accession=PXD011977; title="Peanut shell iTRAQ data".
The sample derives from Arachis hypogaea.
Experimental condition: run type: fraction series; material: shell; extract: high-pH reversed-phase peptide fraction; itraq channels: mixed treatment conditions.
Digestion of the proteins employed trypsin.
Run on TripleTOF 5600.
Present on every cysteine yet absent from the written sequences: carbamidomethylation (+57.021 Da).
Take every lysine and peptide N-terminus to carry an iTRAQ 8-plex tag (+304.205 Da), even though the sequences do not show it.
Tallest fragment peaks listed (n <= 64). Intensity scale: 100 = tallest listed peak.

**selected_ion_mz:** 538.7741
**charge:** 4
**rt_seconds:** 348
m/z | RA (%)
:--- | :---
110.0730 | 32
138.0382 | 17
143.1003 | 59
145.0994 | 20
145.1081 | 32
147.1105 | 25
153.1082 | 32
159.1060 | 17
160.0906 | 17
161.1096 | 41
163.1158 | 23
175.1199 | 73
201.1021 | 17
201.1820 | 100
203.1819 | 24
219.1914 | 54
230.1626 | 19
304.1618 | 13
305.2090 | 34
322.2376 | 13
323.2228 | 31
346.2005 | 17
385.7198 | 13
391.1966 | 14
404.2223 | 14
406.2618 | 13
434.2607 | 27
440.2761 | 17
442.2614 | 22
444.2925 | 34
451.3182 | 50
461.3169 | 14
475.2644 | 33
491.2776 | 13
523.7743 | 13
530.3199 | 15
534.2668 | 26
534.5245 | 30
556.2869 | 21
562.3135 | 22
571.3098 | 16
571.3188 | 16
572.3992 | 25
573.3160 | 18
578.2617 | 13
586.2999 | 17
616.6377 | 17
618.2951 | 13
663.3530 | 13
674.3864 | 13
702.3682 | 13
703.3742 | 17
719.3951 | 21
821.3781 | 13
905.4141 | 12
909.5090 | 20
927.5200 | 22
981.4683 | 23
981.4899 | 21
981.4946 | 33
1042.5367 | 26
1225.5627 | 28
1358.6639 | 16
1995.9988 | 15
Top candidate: REEFDEDRSRPQQR (90%)
Modified residues: only the fixed ones | Formula: C81[13C]7H142N31[15N]O31 | Mass error: -2.4 ppm | Intensity explained: 22% | Order not fixed by the main ion series: F4-D5, R8-Q13
Fragment assignments: y1 at 175.1199, y9^3 at 391.1966, b1 at 461.3169, precursor-H2O^4 at 534.2668, precursor-NH3^4 at 534.5245, y9^2 at 586.2999, b3-NH3 at 702.3682, b3 at 719.3951, y7-H2O at 909.5090, y7 at 927.5200, b5 at 981.4946, y8 at 1042.5367, b7 at 1225.5627